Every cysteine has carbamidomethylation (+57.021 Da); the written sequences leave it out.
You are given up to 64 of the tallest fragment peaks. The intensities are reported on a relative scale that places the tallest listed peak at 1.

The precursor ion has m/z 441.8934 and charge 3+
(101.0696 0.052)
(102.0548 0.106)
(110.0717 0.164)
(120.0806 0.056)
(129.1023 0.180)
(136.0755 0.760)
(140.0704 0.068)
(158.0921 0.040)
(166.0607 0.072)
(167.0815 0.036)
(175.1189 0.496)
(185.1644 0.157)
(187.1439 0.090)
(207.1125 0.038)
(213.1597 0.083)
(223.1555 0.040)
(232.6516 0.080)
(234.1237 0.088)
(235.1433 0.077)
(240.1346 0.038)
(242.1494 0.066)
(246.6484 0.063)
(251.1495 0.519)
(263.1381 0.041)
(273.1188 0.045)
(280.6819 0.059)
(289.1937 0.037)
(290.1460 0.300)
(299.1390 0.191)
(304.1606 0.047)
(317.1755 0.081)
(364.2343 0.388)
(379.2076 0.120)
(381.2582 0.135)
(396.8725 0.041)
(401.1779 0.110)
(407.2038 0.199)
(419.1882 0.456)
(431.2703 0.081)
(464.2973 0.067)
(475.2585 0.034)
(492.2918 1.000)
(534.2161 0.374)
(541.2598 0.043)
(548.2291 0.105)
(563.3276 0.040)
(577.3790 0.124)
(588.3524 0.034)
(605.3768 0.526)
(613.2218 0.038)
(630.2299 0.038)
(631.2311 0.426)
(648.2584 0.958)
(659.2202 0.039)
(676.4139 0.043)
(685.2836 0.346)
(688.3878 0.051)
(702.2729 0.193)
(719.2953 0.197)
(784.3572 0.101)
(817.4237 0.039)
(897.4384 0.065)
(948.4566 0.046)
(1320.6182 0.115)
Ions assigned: [(492.29, "b4"), (648.26, "y5"), (605.38, "b5"), (251.15, "b2"), (175.12, "y1"), (419.19, "y3"), (631.23, "y5-NH3"), (364.23, "b3"), (534.22, "y4"), (290.15, "y2"), (719.30, "y6"), (702.27, "y6-NH3"), (110.07, "imm. H"), (577.38, "a5"), (379.21, "int(HLQ)"), (401.18, "y3-H2O"), (102.05, "imm. E"), (464.30, "a4"), (242.15, "int(LQ)"), (246.65, "b4²⁺"), (101.07, "imm. Q"), (273.12, "y2-NH3"), (676.41, "b6"), (223.16, "a2"), (158.09, "y1-NH3"), (588.35, "b5-NH3")]
Possible peptides:
- IHLQLANDEDR, 99%
Elemental formula: C55H90N18O20 | Monoisotopic mass: 1322.6579 Da | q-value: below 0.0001 | From protein: Glutamate decarboxylase (SMACR_12755, A0A8S8ZNC3) | Protein's organism: Sordaria macrospora | Order taken from the database: I1-H2

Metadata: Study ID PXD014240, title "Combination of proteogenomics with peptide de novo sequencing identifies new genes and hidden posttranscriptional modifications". Organism(s): Sordaria macrospora. Recorded for this sample: strain: R19027 (wild type); genotype: wild type; genome: PRJNA391581; material: mycelium; time: 7 days; medium: BMM liquid medium; method: trypsin digestion, pH 8. Protease used: trypsin.